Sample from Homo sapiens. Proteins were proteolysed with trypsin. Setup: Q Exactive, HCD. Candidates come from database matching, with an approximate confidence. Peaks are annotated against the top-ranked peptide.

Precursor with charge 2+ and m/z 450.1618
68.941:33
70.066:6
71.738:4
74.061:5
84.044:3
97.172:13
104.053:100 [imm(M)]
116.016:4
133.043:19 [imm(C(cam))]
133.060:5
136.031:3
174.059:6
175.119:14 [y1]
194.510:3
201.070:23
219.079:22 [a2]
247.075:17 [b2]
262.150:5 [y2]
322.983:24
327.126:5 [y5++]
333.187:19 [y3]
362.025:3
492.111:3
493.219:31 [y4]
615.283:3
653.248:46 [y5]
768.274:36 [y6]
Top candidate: MDC[Carbamidomethyl]C[Carbamidomethyl]ASR - 0.99
Calculated monoisotopic mass: 898.3095 Da | Share of listed intensity explained: 69% | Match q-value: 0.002 | Neutral mass: 898.309 Da | Order not shown by the fragments: none